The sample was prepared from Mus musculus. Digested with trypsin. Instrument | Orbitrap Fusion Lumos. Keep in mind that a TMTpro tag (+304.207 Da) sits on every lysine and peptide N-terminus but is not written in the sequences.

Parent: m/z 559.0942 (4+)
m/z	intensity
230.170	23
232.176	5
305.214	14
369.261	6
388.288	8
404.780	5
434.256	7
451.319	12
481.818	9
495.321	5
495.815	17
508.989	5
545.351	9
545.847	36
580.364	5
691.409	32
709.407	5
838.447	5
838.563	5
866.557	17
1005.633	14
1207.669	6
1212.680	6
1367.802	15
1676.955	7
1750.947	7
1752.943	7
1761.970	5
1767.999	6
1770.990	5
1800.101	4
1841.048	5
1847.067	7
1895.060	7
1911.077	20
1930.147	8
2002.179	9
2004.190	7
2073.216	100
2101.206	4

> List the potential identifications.
EKPKEEEK (very high)

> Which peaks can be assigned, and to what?
305.21 cleaved tag, 434.26 b1, 451.32 y1, 508.99 b5^3+, 580.36 y2, 709.41 y3, 838.45 y4, 838.56 a2, 866.56 b2, 1367.80 y6, 1800.10 y7

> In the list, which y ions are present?
y1, y2, y3, y4, y6 and y7.